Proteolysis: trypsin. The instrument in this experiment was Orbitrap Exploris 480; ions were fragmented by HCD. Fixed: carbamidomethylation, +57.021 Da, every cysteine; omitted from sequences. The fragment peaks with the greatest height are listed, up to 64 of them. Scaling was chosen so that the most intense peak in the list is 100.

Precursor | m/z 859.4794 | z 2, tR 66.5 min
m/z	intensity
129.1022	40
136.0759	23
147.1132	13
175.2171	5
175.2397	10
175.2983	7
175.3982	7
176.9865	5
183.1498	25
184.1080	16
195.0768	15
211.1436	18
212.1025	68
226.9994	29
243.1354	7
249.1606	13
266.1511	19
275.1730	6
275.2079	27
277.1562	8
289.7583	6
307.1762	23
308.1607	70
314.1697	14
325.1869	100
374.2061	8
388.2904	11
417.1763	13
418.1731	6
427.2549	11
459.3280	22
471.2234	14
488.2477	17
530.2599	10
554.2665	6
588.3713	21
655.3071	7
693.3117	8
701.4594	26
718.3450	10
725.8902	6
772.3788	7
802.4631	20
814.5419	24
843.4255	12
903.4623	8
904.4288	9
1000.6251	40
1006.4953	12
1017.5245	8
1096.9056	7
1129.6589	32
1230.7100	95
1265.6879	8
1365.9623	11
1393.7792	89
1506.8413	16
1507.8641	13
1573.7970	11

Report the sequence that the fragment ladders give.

The precursor ion (m/z 859.4794, charge 2+) has a neutral mass of 1716.944 Da.

Start at 19.018 (water plus a proton) and follow the y series from the C-terminus:
y1 147.1132: +128.0954 = K
y2 275.2079: +128.0947 = K
y3 388.2904: +113.0825 = L/I
y4 459.3280: +71.0376 = A
y5 588.3713: +129.0433 = E
y6 701.4594: +113.0881 = L/I
y7 814.5419: +113.0825 = L/I
y8 1000.6251: +186.0832 = W
y9 1129.6589: +129.0338 = E
y10 1230.7100: +101.0511 = T
y11 1393.7792: +163.0692 = Y
MH+ exceeds the last y ion by 324.17, corresponding to residues left unassigned

b ions in order from the N-terminus, measured from a proton (1.007):
b2 212.1025: +211.0952 = perhaps N + P (order unknown)
b3 325.1869: +113.0844 = L/I
b4 488.2477: +163.0608 = Y
b6 718.3450: +230.0973 = perhaps E + T, or M + V (order unknown)
b7 904.4288: +186.0838 = W

Together the steps give [gap 211.0952]LYTEWLLEALKK, with each open stretch written as its mass. Any L could be I.

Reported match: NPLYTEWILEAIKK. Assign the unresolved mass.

Gap 211.0952 -> NP (211.096)
Whole peptide: calculated 1716.945 Da, measured 1716.944.

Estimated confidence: confident
Fragment assignments:
y1-H2O 129.1022
immonium Y 136.0759
y1 147.1132
PL-CO internal 183.1498
a2 184.1080
b2-NH3 195.0768
PL internal 211.1436
b2 212.1025
LE internal 243.1354
LY-CO internal 249.1606
y2 275.2079
LY internal 277.1562
b3-H2O 307.1762
b3-NH3 308.1607
LEA internal 314.1697
b3 325.1869
PLY internal 374.2061
y3 388.2904
TEW internal 417.1763
ILEA internal 427.2549
y4 459.3280
b4-NH3 471.2234
b4 488.2477
TEWI internal 530.2599
y5 588.3713
y6 701.4594
b6 718.3450
y13++ 802.4631
y7 814.5419
b7 904.4288
y8 1000.6251
y9 1129.6589
y10 1230.7100
y11 1393.7792
y12 1506.8413